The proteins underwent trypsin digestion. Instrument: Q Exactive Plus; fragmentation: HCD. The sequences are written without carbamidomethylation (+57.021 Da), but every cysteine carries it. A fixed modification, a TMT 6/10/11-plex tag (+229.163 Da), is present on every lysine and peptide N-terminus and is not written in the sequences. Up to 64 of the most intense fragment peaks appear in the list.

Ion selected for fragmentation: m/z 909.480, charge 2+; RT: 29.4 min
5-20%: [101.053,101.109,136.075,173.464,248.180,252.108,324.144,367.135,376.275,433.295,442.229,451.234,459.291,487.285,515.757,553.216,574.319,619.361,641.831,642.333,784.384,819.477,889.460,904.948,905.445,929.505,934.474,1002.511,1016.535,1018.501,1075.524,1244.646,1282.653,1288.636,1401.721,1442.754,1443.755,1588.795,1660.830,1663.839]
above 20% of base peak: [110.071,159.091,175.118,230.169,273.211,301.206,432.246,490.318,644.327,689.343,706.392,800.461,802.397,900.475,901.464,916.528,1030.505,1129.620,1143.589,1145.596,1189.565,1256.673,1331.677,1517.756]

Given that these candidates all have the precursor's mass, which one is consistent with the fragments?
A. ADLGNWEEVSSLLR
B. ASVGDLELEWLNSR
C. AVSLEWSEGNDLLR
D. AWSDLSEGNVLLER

Choice D, AWSDLSEGNVLLER. The b and y ions that match come to 3 for A, 6 for B, 4 for C and 18 for D.

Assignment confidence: very high, 99%
Ion assignments: [(159.091, "immonium W"), (175.118, "y1+"), (230.169, "cleaved tag"), (273.211, "a1+"), (301.206, "b1+"), (459.291, "a2+"), (487.285, "b2+"), (574.319, "b3+"), (689.343, "b4+"), (800.461, "y7+"), (889.460, "b6+"), (900.475, "parent-H2O++"), (929.505, "y8+"), (1016.535, "y9+"), (1018.501, "b7+"), (1075.524, "b8+"), (1129.620, "y10+"), (1189.565, "b9+"), (1244.646, "y11+"), (1288.636, "b10+"), (1331.677, "y12+"), (1401.721, "b11+"), (1517.756, "y13+")]